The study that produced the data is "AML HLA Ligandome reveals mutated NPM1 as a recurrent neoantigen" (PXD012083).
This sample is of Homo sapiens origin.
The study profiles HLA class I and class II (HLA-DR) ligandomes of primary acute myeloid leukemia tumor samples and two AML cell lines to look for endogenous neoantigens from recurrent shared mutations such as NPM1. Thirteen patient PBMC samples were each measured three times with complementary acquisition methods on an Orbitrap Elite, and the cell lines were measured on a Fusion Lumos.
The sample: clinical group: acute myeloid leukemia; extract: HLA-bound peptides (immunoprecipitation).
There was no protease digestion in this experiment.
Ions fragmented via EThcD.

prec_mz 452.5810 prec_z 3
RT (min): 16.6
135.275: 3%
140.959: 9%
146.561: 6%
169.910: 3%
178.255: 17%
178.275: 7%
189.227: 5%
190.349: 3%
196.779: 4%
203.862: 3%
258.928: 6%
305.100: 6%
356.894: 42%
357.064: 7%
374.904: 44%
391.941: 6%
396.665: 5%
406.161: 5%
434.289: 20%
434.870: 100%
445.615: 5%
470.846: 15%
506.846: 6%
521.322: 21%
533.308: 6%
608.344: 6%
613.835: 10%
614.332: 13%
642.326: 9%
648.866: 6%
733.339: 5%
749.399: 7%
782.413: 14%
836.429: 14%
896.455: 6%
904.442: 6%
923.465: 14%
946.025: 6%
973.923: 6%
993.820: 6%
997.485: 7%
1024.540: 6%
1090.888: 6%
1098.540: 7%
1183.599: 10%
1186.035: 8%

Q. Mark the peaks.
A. 749.399 -> z7, 836.429 -> z8, 923.465 -> z9, 1183.599 -> z11, 434.289 -> c3, 521.322 -> c4, 608.344 -> c5, 782.413 -> c7, 896.455 -> c8, 1098.540 -> c10, 613.835 -> c11²⁺, 614.332 -> c11²⁺+i

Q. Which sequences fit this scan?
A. RLFSSSSNTTKK, probability 99%

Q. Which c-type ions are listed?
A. c3, c4, c5, c7, c8, c10 and c11.

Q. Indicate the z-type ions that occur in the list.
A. z7, z8, z9 and z11.

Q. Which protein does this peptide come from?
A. C-Jun-amino-terminal kinase-interacting protein 4 (SPAG9, O60271), residues 558 to 569.